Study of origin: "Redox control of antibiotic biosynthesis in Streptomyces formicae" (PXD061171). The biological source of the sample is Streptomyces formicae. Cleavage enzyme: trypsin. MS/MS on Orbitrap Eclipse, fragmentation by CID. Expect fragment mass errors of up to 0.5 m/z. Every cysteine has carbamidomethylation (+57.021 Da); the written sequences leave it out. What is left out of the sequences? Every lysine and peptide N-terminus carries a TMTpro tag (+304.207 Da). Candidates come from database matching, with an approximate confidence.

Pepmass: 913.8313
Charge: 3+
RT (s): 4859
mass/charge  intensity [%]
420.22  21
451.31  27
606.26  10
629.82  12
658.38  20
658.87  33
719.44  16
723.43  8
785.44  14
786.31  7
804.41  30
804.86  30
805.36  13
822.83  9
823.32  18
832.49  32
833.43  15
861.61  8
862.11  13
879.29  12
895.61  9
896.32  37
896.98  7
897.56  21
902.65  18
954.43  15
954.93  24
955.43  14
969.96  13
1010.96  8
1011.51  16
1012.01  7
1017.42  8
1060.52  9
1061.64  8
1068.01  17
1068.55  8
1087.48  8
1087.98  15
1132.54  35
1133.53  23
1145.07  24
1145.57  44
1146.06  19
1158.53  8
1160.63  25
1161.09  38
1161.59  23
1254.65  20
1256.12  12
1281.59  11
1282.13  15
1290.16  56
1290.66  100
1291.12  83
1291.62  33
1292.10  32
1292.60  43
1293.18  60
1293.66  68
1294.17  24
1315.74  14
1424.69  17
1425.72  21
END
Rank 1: DWLIGGADYEGPYKDK
Probability correct: 99%
Mods: only the fixed ones
Theoretical neutral mass: 2738.4737 Da
Precursor mass error: -0.6 ppm
Share of listed intensity explained: 32%
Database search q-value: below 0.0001
Taxon: Streptomyces formicae
Observed mass: 2738.472 Da
Stretches of unproven order: G5-A7, Y9-E10, P12-K14
Ions assigned:
mz,ion
451.31,y1 +K
629.82,y5(2+)
1315.74,y6 +G
658.87,y6(2+)
804.41,y8(2+) +YE
862.11,y9(2+) +D
954.93,y12(2+) +GGA
1011.51,y13(2+) +I
1068.01,y14(2+) +L
1161.09,y15(2+) +W
420.22,b1 +D
606.26,b2 +W
719.44,b3 +L
832.49,b4 +I
1017.42,b7 +GGA
1132.54,b8 +D
1424.69,b10 +YE
1087.98,b14(2+)
1145.57,b15(2+) +D
833.43,b4 iso1
1133.53,b8 iso1